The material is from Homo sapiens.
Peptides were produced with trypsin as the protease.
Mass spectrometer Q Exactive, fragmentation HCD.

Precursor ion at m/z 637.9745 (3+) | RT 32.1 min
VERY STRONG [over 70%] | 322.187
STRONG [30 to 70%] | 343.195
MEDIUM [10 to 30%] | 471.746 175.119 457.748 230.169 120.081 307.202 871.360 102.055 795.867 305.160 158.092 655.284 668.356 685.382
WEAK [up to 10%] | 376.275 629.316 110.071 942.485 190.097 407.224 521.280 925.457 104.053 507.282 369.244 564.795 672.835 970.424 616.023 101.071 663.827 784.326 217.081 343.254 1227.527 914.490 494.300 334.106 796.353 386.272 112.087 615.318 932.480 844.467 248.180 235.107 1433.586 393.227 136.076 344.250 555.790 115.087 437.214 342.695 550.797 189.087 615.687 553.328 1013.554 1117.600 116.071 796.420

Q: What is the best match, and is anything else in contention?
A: [TMT6plex]-RPSDQEVSESMDFR
Reliability: very high, 99%

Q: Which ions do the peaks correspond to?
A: 101.071: imm. Q; 102.055: imm. E; 104.053: imm. M; 112.087: imm. R-NH3; 120.081: imm. F; 158.092: y1-NH3; 175.119: y1; 189.087: internal-SE-CO; 217.081: internal-SE; 230.169: tag ion; 305.160: y2-NH3; 322.187: y2; 334.106: internal-SMD; 343.195: b4(2+); 386.272: b1; 407.224: b5(2+); 437.214: y3; 471.746: b6(2+); 521.280: b7(2+); 553.328: b3-NH3; 555.790: b8-H2O(2+); 564.795: b8(2+); 629.316: b9(2+); 655.284: y5; 663.827: b10-H2O(2+); 668.356: b4-NH3; 672.835: b10(2+); 685.382: b4; 784.326: y6; 795.867: b12(2+); 796.420: b5-NH3; 871.360: y7; 914.490: a6; 925.457: b6-NH3; 942.485: b6; 970.424: y8; 1227.527: y10

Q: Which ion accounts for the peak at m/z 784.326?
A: mz=784.326; ion=y6; description=the last 6 residues (ESMDFR), charge 1+

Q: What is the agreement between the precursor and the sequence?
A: That is an error of +1.1 ppm, since the calculated m/z is 637.9738.

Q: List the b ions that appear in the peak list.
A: b1, b4, b5, b6, b7, b8, b9, b10 and b12.